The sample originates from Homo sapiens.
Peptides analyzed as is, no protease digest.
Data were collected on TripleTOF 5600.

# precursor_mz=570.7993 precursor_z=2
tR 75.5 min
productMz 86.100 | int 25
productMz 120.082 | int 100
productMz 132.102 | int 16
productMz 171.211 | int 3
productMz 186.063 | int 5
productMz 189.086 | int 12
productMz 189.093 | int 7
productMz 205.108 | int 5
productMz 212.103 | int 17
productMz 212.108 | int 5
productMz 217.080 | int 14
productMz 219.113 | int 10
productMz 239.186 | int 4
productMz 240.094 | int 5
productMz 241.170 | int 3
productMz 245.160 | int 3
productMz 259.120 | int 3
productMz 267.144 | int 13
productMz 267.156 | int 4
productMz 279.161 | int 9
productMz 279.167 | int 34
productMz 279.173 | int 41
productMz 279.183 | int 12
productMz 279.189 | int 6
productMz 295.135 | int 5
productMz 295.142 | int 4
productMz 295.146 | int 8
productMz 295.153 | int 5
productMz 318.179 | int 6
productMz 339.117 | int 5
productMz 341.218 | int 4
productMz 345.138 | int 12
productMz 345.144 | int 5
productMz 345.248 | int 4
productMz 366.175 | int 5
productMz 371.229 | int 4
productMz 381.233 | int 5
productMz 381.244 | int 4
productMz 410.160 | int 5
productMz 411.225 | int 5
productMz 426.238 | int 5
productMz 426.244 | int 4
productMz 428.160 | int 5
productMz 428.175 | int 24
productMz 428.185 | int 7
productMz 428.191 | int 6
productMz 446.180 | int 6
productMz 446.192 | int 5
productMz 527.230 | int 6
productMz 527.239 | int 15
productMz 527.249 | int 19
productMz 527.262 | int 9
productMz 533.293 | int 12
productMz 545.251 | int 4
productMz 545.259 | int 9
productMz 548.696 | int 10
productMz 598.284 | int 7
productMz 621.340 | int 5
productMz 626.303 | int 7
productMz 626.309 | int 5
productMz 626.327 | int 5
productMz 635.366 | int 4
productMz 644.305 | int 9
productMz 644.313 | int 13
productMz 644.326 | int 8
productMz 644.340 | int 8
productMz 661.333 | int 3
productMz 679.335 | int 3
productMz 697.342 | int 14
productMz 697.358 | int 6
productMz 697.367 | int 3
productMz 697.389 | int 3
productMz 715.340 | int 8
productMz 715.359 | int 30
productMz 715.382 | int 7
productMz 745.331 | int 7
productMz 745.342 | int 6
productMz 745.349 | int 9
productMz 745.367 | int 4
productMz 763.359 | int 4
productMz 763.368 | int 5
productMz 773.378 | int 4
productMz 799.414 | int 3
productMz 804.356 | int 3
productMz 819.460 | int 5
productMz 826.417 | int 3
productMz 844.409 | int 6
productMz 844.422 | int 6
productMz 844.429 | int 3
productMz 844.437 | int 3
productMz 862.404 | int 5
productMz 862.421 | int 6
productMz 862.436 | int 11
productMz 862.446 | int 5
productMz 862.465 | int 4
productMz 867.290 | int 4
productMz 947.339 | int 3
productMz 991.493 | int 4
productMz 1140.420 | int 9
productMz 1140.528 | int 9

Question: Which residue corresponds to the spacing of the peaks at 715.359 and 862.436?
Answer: The peaks are 147.077 apart, matching phenylalanine (F) with residue mass 147.068.

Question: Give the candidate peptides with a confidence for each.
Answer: SEQTVVAFFI, 0.99

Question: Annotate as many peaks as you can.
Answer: 132.102 [y1+ +I], 279.173 [y2+ +F], 426.238 [y3+ +F], 217.080 [b2+ +SE], 345.138 [b3+ +Q], 446.192 [b4+ +T], 545.259 [b5+ +V], 644.326 [b6+ +V], 715.359 [b7+ +A], 862.436 [b8+ +F], 428.175 [b4-H2O+], 527.249 [b5-H2O+], 626.309 [b6-H2O+], 697.358 [b7-H2O+], 844.422 [b8-H2O+], 991.493 [b9-H2O+], 189.086 [a2+], 318.179 [VAF internal], 371.229 [TVVA internal], 120.082 [immonium F]

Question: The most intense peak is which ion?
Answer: The signal at m/z 120.082 corresponds to immonium F, namely the immonium ion of phenylalanine.